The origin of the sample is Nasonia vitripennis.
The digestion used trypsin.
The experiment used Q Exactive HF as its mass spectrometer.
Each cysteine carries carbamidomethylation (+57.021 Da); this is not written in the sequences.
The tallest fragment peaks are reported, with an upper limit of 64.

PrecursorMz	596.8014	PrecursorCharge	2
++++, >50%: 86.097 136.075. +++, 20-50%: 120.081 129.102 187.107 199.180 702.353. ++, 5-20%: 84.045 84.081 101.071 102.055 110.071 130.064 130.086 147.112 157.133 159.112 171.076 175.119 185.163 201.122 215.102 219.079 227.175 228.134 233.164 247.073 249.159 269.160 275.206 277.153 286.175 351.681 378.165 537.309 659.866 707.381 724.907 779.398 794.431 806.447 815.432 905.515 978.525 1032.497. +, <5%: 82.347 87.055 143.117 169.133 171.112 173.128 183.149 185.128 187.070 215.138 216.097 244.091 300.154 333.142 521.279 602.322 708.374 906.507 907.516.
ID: DVYLPTGNWK
P(correct): 0.90
PTMs: none | Elemental formula: C56H81N13O16 | Monoisotopic mass: 1191.5924 Da | Mass error: -3.5 ppm | Share of listed intensity explained: 50%
Peak labels: imm(K-17) 84.08, imm(L/I) 86.10, imm(N) 87.06, y1-18 129.10, y1-17 130.09, imm(Y) 136.08, y1 147.11, a2 187.11, b2 215.10, int(YL-28) 249.16, int(YL) 277.15, y6^2 351.68, b3 378.17, y6 702.35, y7 815.43